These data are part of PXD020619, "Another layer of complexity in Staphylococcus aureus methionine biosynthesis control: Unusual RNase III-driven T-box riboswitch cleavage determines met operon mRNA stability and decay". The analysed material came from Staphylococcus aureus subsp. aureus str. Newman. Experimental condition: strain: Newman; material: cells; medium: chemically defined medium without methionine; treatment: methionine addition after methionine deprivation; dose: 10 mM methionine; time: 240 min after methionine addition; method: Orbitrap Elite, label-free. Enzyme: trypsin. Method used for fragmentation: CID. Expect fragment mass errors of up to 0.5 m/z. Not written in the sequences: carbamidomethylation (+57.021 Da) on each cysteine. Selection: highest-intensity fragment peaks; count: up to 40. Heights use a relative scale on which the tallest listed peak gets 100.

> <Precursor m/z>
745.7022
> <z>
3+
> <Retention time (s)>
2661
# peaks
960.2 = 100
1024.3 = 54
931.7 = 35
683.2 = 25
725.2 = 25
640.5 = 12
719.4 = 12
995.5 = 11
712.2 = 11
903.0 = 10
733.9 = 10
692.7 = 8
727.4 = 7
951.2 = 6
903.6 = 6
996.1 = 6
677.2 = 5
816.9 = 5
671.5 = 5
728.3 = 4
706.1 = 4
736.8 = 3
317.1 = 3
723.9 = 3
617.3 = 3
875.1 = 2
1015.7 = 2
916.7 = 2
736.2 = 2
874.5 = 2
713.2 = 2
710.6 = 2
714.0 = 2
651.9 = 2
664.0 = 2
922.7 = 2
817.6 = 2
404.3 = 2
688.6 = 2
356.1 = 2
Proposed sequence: TSGAGGGDCGITIINKDVDKEK
Estimated probability: 99%
Modified residues: only the fixed ones | Chemical formula: C91H155N27O36S | Monoisotopic mass: 2234.0849 Da | Precursor mass error: -0.0 ppm | Intensity explained: 69% | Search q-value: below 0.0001 | Measured neutral mass: 2234.085 Da | Order taken from the database: G10-I11, T12-D19, K20-K22
Fragment assignments: b_4 (317.1), y_3 (404.3), y_18³⁺ (640.5), y_11²⁺ (651.9), y_20³⁺ (683.2), y_21³⁺ (712.2), y_13²⁺ (736.8), y_14²⁺ (816.9), y_15²⁺ (874.5), y_16²⁺ (903.0), b_19²⁺ (916.7), y_17²⁺ (931.7), y_18²⁺ (960.2), y_19²⁺ (995.5), y_20²⁺ (1024.3)